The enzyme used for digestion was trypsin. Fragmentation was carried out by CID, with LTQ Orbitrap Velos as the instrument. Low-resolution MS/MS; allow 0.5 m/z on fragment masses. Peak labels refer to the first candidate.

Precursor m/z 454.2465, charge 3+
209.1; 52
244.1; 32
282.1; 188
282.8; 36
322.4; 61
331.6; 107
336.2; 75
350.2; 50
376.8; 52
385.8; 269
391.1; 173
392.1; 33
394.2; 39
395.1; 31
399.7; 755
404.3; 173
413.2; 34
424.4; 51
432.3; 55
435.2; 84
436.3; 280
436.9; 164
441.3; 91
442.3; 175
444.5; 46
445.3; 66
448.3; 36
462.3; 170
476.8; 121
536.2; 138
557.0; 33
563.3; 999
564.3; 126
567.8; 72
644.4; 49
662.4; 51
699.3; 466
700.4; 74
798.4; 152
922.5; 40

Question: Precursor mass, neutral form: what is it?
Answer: The calculation (m/z − 1.00728) × 3 returns 1359.718 Da.

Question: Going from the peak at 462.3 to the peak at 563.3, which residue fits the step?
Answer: The difference is 101.0, which corresponds to threonine (T), residue mass 101.0.

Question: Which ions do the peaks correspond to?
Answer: 209.1: b2, 244.1: y2, 282.1: y5(2+), 331.6: y6(2+), 350.2: b6(2+), 399.7: b7(2+), 413.2: y7(2+), 441.3: b8-H2O(2+), 445.3: y4-NH3, 462.3: y4, 476.8: b9-H2O(2+), 536.2: b5, 563.3: y5, 564.3: y5 M+1, 567.8: y10-H2O(2+), 644.4: y6-H2O, 662.4: y6, 699.3: b6, 700.4: b6 M+1, 798.4: b7, 922.5: y8-H2O

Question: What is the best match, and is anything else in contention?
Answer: AHLVDYVTAFPK
Match confidence: 0.99
Also possible: n/a

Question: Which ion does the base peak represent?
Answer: m/z 563.3 is y5: the last 5 residues (TAFPK), charge 1+.